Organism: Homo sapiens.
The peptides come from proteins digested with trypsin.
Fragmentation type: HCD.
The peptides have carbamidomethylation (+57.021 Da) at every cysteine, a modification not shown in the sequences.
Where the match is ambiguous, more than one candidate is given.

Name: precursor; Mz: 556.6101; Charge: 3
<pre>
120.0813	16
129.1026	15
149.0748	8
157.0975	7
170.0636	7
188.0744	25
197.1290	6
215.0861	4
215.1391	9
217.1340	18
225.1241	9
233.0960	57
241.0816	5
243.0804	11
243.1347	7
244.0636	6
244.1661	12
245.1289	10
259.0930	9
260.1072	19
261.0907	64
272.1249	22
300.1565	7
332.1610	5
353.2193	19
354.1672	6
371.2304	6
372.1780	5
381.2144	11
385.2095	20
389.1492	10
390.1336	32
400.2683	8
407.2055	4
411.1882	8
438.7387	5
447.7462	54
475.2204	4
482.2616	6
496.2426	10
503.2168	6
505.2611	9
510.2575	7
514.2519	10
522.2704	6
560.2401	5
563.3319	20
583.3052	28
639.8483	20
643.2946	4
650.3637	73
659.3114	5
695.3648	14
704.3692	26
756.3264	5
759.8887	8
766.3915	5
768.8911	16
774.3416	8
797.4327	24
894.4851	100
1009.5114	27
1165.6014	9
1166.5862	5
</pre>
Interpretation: MQ[+0.9840]ELGVDPFSYRPK (0.99)
Modifications: deamidation on Q2; Formula: C75H114N18O23S; Precursor error: +3.6 ppm; Share of listed intensity explained: 83%; Cleavages seen: 12 of 13; From protein: Myogenic factor 6 (MYF6, P23409); Taxon: Homo sapiens; Measured neutral mass: 1666.808 Da
Ions assigned: 120.0813 -> Imm-F, 129.1026 -> y1-H2O, 157.0975 -> GV internal, 215.1391 -> EL-CO internal, 217.1340 -> PF-CO internal, 225.1241 -> EL-H2O internal, 233.0960 -> a2, 241.0816 -> Q[+0.9840]E-H2O internal, 243.0804 -> b2-H2O, 243.1347 -> EL internal, 244.0636 -> b2-NH3, 244.1661 -> y2, 245.1289 -> PF internal, 259.0930 -> Q[+0.9840]E internal, 261.0907 -> b2, 272.1249 -> GVD internal, 300.1565 -> ELG internal, 332.1610 -> PFS internal, 354.1672 -> Q[+0.9840]EL-H2O internal, 372.1780 -> Q[+0.9840]EL internal, 385.2095 -> LGVD internal, 390.1336 -> b3, 400.2683 -> y3, 407.2055 -> SYR internal, 438.7387 -> y7-H2O^2+, 447.7462 -> y7^2+, 475.2204 -> a4, 503.2168 -> b4, 505.2611 -> y8^2+, 560.2401 -> b5, 563.3319 -> y4, 583.3052 -> y10^2+, 639.8483 -> y11^2+, 650.3637 -> y5, 659.3114 -> b6, 695.3648 -> y12-H2O^2+, 704.3692 -> y12^2+, 756.3264 -> b7-H2O, 759.8887 -> y13-H2O^2+, 768.8911 -> y13^2+, 774.3416 -> b7, 797.4327 -> y6, 894.4851 -> y7, 1009.5114 -> y8, 1165.6014 -> y10